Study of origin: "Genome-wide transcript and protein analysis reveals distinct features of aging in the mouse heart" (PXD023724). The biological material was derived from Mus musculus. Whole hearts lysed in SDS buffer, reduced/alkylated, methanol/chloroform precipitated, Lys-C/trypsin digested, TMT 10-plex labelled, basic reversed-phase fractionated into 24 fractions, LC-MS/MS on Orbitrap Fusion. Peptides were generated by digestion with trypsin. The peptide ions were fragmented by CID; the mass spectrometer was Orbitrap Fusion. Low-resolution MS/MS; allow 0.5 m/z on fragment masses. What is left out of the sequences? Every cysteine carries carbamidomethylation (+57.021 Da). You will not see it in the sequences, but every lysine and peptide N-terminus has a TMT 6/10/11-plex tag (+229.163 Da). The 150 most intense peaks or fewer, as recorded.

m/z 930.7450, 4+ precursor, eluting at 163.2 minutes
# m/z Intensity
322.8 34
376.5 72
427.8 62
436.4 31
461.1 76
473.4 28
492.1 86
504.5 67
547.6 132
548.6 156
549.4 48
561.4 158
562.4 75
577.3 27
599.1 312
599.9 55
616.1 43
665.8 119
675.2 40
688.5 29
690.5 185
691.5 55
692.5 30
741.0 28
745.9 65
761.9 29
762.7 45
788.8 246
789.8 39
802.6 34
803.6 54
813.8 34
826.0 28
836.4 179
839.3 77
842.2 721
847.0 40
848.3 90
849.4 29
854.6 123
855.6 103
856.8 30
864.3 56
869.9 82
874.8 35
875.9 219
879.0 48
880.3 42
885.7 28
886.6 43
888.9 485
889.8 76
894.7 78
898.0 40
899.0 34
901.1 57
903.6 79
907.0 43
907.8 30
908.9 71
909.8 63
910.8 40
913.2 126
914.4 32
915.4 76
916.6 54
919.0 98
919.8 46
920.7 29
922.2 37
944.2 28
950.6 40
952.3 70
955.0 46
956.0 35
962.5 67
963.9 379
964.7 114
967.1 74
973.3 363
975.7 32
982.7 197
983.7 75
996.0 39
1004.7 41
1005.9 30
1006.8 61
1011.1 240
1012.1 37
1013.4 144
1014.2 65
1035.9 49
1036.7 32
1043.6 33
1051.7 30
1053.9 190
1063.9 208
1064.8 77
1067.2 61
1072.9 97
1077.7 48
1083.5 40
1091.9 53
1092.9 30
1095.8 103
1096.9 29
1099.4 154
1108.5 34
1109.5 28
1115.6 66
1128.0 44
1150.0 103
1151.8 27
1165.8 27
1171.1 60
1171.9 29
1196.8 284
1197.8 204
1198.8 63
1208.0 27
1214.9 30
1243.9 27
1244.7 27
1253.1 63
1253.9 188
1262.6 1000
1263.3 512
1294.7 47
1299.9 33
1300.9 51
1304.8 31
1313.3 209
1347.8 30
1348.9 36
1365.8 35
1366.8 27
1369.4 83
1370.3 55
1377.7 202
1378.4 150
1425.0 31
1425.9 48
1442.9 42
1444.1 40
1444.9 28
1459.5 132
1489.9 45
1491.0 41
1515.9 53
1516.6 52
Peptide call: VM[+15.9949]APPLQITPQTATVAFDN[+0.9840]VHFEYIEGQK, about even, 60% or VM[+15.9949]APPLQITPQ[+0.9840]TATVAFDNVHFEYIEGQK, less likely, 5%
Neutral mass: 3718.951 Da
Fragment assignments for the leading candidate: {"376.5": "y1", "492.1": "b7(2+)", "504.5": "y2", "547.6": "b3", "548.6": "y7(2+) or b8(2+)", "561.4": "y3", "562.4": "y3 13C", "599.1": "b9(2+)", "690.5": "y4", "691.5": "y4 13C", "803.6": "y5", "836.4": "b6-H2O or y20-H2O(3+)", "842.2": "y20(3+)", "848.3": "b14(2+)", "854.6": "b6", "875.9": "y21(3+)", "888.9": "b15-H2O(2+)", "963.9": "y14(2+)", "982.7": "b7", "983.7": "b7 13C", "1013.4": "y15(2+)", "1063.9": "y16(2+) or b18(2+)", "1095.8": "b8 or y7", "1150.0": "y18(2+)", "1196.8": "b9", "1197.8": "b9 13C", "1253.9": "y20-H2O(2+)", "1262.6": "y20(2+)", "1313.3": "y21(2+) or b22(2+)", "1377.7": "b23(2+)", "1459.5": "b24(2+)"}